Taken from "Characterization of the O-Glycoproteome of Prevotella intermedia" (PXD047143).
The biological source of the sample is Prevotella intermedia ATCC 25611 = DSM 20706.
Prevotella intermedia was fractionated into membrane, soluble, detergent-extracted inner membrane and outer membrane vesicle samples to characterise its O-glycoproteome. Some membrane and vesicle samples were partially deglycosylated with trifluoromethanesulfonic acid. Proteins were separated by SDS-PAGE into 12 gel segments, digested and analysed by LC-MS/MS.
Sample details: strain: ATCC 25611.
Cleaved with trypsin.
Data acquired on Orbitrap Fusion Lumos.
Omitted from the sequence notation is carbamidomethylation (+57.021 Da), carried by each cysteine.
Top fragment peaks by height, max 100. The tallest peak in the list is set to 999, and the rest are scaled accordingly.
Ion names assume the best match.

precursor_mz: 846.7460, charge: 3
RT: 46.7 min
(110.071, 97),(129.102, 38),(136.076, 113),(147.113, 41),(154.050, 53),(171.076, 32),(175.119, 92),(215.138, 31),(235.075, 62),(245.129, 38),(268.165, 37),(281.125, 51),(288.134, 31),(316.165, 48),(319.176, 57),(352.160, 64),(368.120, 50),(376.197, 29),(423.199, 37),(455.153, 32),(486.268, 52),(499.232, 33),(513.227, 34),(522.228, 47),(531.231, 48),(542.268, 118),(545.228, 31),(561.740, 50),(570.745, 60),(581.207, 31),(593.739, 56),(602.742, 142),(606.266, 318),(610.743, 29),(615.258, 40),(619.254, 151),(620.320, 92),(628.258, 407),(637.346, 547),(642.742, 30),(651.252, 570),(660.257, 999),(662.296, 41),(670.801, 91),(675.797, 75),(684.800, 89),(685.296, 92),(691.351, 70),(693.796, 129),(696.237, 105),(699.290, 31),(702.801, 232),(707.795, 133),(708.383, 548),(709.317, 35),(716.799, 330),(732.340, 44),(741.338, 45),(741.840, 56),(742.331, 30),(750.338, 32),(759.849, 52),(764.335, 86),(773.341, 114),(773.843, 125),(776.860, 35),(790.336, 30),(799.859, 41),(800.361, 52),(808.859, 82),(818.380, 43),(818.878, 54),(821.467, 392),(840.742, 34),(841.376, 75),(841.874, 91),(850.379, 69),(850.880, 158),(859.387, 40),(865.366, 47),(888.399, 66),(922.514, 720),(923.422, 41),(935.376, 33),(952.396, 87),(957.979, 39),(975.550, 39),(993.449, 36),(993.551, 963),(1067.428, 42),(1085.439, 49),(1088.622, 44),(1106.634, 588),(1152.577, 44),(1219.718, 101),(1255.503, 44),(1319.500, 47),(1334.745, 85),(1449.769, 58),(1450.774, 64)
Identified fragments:
- 175.12: y1+
- 637.35: y5+
- 319.18: y5++
- 708.38: y6+
- 821.47: y7+
- 922.51: y8+
- 993.55: y9+
- 1106.63: y10+
- 1219.72: y11+
- 1334.75: y12+
- 1449.77: y13+
- 1152.58: y20++
- 235.08: b2+
- 606.27: b5+
- 865.37: b7+
- 952.40: b8+
- 545.23: b9++
- 602.74: b10++
- 1319.50: b11+
- 660.26: b11++
- 716.80: b12++
- 773.34: b13++
- 808.86: b14++
- 859.39: b15++
- 376.20: y3-NH3+
- 620.32: y5-NH3+
- 691.35: y6-NH3+
- 1088.62: y10-H2O+
- 957.98: y17-H2O++
- 171.08: b2-CH4SO+
- 542.27: b5-CH4SO+
- 790.34: b6-H2O+
- 888.40: b8-CH4SO+
- 935.38: b8-NH3+
- 593.74: b10-H2O++
- 1255.50: b11-CH4SO+
- 651.25: b11-H2O++
- 707.80: b12-H2O++
- 764.34: b13-H2O++
- 799.86: b14-H2O++
- 850.38: b15-H2O++
- 840.74: prec-H2O+++
- 215.14: internal TL
- 245.13: internal PF
- 316.17: internal APF
- 368.12: internal HDD
- 455.15: internal SHDD
- 110.07: imm(H)
- 773.84: b13++ isotope
- 800.36: b14-H2O++ isotope
- 1450.77: y13+ isotope
Proposed sequence: SM[Oxidation]TNRW[Oxidation]GSHDDILATLAPFAFR
P(correct): 75%
Neutral mass: 2537.216 Da